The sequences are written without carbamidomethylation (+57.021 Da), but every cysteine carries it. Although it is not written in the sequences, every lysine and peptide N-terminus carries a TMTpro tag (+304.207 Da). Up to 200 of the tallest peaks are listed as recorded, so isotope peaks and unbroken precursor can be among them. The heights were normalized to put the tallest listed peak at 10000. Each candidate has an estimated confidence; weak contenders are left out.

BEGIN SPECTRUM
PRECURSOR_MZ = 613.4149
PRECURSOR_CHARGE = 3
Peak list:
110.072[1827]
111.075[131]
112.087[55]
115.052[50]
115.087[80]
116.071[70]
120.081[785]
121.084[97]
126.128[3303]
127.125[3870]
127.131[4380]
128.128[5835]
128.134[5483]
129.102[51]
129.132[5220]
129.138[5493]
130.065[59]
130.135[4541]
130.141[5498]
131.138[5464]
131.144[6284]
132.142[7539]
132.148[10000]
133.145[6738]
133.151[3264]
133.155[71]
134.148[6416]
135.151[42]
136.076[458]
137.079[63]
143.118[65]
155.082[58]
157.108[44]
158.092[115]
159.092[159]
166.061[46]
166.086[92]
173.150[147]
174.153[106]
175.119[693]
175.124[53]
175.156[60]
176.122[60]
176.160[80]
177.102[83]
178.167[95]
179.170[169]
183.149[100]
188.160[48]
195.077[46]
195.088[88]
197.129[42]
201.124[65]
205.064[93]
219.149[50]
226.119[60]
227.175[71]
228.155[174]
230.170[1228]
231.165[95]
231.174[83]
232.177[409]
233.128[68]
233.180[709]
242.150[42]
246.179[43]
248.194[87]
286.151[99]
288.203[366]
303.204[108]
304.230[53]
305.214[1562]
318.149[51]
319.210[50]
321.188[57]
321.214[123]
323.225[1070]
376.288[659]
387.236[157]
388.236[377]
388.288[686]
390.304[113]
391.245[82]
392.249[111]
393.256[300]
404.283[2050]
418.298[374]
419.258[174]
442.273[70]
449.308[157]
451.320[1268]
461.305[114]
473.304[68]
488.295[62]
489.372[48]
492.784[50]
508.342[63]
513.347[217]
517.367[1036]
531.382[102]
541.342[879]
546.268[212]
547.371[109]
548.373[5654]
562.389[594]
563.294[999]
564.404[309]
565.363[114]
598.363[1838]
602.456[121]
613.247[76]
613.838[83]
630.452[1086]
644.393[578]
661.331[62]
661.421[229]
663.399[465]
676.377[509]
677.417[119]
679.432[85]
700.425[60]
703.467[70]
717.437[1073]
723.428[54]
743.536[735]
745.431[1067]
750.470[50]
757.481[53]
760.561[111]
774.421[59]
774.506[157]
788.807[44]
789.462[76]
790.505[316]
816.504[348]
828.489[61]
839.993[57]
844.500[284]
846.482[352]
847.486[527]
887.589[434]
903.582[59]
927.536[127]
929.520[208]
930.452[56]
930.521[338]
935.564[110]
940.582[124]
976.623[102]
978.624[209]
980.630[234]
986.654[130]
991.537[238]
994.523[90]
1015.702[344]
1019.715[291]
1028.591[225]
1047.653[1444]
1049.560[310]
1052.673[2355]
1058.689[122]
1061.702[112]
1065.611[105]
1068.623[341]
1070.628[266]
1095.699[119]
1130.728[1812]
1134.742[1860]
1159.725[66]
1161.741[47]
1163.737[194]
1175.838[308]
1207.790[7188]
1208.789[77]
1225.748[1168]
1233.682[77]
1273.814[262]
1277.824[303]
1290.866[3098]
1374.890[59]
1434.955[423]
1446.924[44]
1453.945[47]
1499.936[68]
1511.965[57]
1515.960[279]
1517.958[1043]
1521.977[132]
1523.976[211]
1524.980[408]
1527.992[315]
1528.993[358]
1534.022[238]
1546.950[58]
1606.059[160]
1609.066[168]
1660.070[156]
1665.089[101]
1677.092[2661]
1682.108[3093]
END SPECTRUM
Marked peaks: 132.15 = tag reporter, 132.14 = tag reporter, 133.15 = tag reporter, 134.15 = tag reporter, 131.14 = tag reporter, 128.13 = tag reporter, 548.37 = y2, 130.14 = tag reporter, 129.14 = tag reporter, 128.13 = tag reporter, 131.14 = tag reporter, 129.13 = tag reporter, 130.14 = tag reporter, 127.13 = tag reporter, 127.13 = tag reporter, 126.13 = tag reporter, 133.15 = tag reporter, 1290.87 = b6, 404.28 = b1, 305.21 = tag ion, 451.32 = y1, 630.45 = b3, 517.37 = b2, 743.54 = b4, 376.29 = a1, 663.40 = y3, 1434.96 = y7, 1175.84 = b5, 661.42 = internal LKD, 774.51 = internal LLKD, 602.46 = a3, 1095.70 = y4, 133.16 = tag reporter, 489.37 = a2, 135.15 = tag reporter
ID: VLLLKDPK
Assignment confidence: 0.99
Modified residues: only the fixed ones
Chemical formula: C68[13C]21H155N13[15N]6O20
Precursor error: +0.3 ppm
Bond coverage: 7 of 7
Species: Python bivittatus
Measured neutral mass: 1837.223 Da
Residues the ladder does not order: none

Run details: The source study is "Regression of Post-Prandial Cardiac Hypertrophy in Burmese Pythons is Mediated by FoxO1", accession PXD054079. Species sampled: Python bivittatus. Sample conditions: material: heart ventricle tissue; mixed: pooled feeding timepoints (TMT multiplex). For digestion, trypsin was used. Mass spectrometer used: Q Exactive HF-X. Where isotope peaks gave a fragment's charge, it was converted to its singly charged m/z.